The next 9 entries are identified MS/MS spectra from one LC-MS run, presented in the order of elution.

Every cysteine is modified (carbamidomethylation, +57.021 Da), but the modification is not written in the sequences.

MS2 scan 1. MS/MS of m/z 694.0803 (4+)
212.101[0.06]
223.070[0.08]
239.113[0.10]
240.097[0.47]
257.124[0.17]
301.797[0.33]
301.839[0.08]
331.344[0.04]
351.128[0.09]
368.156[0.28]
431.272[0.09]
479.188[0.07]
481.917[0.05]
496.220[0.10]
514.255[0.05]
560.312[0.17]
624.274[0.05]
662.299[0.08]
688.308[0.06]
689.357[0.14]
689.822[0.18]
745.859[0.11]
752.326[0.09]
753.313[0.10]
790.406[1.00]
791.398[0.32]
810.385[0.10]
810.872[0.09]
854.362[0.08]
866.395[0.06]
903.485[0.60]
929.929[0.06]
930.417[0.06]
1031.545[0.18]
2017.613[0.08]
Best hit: QQQQQEKQQEDENTQITEEQRK
Match confidence: high
Marked peaks:
b2-18: 239.11
b2-17: 240.10
b2: 257.12
y7^3: 301.84
b3-17: 368.16
y3: 431.27
b4-17: 496.22
y4: 560.31
b5-17: 624.27
y5: 689.36
p-17^4: 689.82
y12^2: 745.86
b6-18: 752.33
b6-17: 753.31
y6: 790.41
y13^2: 810.39
y7: 903.49
y15-17^2: 929.93
y8: 1031.55

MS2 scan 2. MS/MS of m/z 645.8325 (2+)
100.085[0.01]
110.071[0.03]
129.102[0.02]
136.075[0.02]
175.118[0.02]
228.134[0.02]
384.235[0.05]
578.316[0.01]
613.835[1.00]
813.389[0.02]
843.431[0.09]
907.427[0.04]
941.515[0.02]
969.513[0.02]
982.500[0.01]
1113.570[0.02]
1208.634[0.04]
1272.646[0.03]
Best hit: VQRPSLSSNM[Oxidation]R
Match confidence: high
Marked peaks:
y1: 175.12
b2: 228.13
b3: 384.24
p-64^2: 613.84
y8-64: 843.43
y8: 907.43
a9: 941.52
b9: 969.51

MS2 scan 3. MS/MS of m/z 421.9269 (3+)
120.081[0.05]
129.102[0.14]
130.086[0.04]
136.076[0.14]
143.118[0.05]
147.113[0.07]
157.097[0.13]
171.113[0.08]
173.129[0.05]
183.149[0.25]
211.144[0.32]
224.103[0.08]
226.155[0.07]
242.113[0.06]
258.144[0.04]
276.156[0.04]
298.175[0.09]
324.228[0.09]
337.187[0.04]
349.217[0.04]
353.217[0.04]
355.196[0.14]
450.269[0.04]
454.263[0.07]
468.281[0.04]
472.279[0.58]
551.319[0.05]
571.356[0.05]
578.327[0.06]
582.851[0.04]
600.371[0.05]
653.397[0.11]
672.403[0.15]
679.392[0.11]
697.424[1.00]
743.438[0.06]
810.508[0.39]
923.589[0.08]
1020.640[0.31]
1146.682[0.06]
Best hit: VGSPIIPKPVEK
Match confidence: very high
Marked peaks:
a2: 129.10
y1-17: 130.09
y1: 147.11
b2: 157.10
internal-PI-28: 183.15
internal-PI: 211.14
internal-GSP-18: 224.10
internal-PK: 226.16
internal-GSP: 242.11
y2-18: 258.14
y2: 276.16
internal-SPI: 298.18
internal-PII: 324.23
y6^2: 349.22
internal-GSPI: 355.20
b5: 454.26
y4: 472.28
internal-PKPVE: 551.32
y11^2: 582.85
y5: 600.37
y6: 697.42
y7: 810.51
y8: 923.59
y9: 1020.64
y11-18: 1146.68

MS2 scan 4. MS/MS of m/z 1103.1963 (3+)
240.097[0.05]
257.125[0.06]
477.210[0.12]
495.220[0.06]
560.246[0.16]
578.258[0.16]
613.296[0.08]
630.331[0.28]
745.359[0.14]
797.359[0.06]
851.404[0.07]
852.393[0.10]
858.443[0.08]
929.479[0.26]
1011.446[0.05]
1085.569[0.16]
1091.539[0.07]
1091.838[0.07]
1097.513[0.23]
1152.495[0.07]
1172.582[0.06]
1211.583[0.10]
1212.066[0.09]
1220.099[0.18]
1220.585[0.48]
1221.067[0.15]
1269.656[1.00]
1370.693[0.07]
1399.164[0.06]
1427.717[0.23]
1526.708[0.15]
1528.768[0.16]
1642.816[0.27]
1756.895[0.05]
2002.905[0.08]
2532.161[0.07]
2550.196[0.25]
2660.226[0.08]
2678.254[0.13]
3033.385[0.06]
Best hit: QQGPTTQQPGDYNHLNTGTPSGVAIDNANVGR
Match confidence: high
Marked peaks:
b2-17: 240.10
b2: 257.13
b5-17: 495.22
b6: 613.30
y6: 630.33
y7: 745.36
b8-18: 851.40
b8-17: 852.39
y8: 858.44
y9: 929.48
b19-17^2: 1011.45
y11: 1085.57
p-17^3: 1097.51
y24-17^2: 1211.58
y24^2: 1220.10
y13: 1269.66
y14: 1370.69
y15: 1427.72
y16: 1528.77
y17: 1642.82
y25-17: 2550.20
b26-18: 2660.23
b26: 2678.25

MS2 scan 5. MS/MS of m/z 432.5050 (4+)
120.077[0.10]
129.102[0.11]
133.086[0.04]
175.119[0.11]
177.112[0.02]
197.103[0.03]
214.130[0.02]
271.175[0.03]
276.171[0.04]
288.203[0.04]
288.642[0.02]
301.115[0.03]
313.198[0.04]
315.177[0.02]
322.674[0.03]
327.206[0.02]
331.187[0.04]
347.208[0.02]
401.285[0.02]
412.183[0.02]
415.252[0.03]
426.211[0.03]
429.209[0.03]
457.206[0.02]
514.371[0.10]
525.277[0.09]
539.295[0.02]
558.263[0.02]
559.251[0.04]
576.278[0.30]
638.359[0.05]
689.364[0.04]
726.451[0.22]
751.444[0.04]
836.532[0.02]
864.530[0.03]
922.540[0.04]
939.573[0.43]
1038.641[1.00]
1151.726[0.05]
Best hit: FKANDIVGRPDLILR
Match confidence: very high
Marked peaks:
y1: 175.12
internal-GR: 214.13
y2-17: 271.18
b2: 276.17
y2: 288.20
b5^2: 288.64
internal-AND: 301.12
internal-VGR: 313.20
b3: 347.21
y3: 401.29
internal-GRPD: 426.21
internal-KAND: 429.21
y4: 514.37
b5-18: 558.26
b5-17: 559.25
b5: 576.28
b6: 689.36
y6: 726.45
y8-17: 922.54
y8: 939.57
y9: 1038.64
y10: 1151.73

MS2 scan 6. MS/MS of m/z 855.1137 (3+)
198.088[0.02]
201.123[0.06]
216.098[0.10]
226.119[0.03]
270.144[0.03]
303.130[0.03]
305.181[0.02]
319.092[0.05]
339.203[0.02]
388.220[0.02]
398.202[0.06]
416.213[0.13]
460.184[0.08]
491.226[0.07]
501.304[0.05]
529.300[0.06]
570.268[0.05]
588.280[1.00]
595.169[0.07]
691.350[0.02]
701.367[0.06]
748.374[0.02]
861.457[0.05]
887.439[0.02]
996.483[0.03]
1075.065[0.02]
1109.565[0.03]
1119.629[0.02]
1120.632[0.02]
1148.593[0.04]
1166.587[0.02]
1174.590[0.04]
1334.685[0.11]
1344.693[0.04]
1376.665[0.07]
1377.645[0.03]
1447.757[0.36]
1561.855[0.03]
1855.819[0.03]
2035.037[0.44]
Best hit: LSSQIPQLSQHGISSLWIPPSCK
Match confidence: high
Marked peaks:
internal-SQ-18: 198.09
b2: 201.12
internal-SQ: 216.10
internal-PQ: 226.12
b3-18: 270.14
internal-SSQ: 303.13
internal-QIP: 339.20
a4: 388.22
b4-18: 398.20
b4: 416.21
y4: 491.23
a5: 501.30
b5: 529.30
y5-18: 570.27
y5: 588.28
internal-PQLSQH: 691.35
y6: 701.37
y7: 887.44
y10: 1174.59
y12: 1344.69
y18: 2035.04

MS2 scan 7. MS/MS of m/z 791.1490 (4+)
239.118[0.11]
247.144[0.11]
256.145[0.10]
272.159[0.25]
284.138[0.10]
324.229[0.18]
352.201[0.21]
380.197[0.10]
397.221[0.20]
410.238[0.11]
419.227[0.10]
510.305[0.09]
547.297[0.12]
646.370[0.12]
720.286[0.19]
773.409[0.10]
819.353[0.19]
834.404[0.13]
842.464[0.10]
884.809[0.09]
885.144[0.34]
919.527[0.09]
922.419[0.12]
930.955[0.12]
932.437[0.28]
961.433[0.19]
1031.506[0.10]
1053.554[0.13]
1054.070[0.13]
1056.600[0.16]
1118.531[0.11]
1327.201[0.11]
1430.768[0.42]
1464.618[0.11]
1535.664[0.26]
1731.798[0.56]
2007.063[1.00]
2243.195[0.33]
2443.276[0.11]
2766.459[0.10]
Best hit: TAVFVLTTLQQVEPVAGECSVLVM[Oxidation]CHTR
Match confidence: high
Marked peaks:
b3: 272.16
b4: 419.23
y5: 720.29
y6: 819.35
y16-17^2: 922.42
y7: 932.44
y8: 1031.51
b10-18: 1056.60
y9: 1118.53
b13: 1430.77
y12: 1464.62
y13: 1535.66
y15: 1731.80
Likely also present: WPLLPLAQHVFTLTNPYATRPAQQTAVK, charge 4, m/z 791.19; its peaks: b2 284.14, b3 397.22, b4 510.31, y8 842.46, b8 919.53

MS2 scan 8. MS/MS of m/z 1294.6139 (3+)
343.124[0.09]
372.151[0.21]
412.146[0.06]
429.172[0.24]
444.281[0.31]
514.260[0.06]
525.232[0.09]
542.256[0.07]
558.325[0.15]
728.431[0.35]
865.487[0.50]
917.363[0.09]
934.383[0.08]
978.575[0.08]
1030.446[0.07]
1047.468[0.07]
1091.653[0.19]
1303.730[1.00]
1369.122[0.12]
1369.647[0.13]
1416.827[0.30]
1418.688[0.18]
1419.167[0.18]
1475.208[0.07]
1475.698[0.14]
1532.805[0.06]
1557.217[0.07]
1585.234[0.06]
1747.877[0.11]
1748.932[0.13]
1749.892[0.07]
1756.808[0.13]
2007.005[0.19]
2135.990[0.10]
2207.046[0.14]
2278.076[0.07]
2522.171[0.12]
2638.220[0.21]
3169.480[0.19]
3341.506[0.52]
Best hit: NEQGLGDGYIVVDDEAAEGSDSEDLPDLIHGLNPSLK
Match confidence: high
Marked peaks:
b3: 372.15
b4-17: 412.15
b4: 429.17
y4: 444.28
a5: 514.26
b5-17: 525.23
b5: 542.26
y5: 558.33
y7: 728.43
y8: 865.49
b9-17: 917.36
b9: 934.38
y9: 978.58
b10-17: 1030.45
b10: 1047.47
y10: 1091.65
y12: 1303.73
y13: 1416.83
y19: 2007.01
y21: 2207.05
y22: 2278.08
y24: 2522.17

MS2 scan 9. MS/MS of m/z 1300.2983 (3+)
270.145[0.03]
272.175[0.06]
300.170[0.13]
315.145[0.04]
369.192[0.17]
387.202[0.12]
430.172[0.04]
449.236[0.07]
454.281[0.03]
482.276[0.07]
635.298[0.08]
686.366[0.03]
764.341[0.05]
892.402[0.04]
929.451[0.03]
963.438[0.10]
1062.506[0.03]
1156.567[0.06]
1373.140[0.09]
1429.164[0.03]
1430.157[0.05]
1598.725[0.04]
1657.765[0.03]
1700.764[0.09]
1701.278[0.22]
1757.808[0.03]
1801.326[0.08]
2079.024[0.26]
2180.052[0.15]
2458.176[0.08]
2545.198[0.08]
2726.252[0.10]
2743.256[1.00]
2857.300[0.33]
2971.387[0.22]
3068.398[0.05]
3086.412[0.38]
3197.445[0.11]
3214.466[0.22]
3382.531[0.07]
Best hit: LWSIWQDLNPTSFMTPRPAPYSTFVAQEGESQSK
Match confidence: very high
Marked peaks:
a2: 272.18
b2: 300.17
internal-WQ: 315.15
b3-18: 369.19
b3: 387.20
internal-WQD: 430.17
y4: 449.24
b4-18: 482.28
y6: 635.30
b5: 686.37
y7: 764.34
y8: 892.40
b7: 929.45
y9: 963.44
y10: 1062.51
b9: 1156.57
y26^2: 1429.16
y15: 1657.77
y19: 2079.02
y20: 2180.05
y22: 2458.18
y23: 2545.20
y25-17: 2726.25
y28-17: 3068.40
y30-17: 3382.53

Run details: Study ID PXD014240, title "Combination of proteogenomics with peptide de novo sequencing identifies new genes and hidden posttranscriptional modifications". Biological source: Sordaria macrospora. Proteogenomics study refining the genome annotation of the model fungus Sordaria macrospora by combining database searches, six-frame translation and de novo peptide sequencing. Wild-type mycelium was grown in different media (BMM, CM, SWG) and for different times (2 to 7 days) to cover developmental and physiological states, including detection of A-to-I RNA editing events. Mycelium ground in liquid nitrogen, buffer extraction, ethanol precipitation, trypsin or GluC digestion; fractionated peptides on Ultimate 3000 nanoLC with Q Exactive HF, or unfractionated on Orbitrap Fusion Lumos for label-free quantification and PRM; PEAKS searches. Recorded for this sample: strain: R19027 (wild type); genotype: wild type; genome: PRJNA391581; material: mycelium; time: 7 days; medium: BMM liquid medium; method: trypsin digestion, pH 8. The proteins were cleaved with trypsin.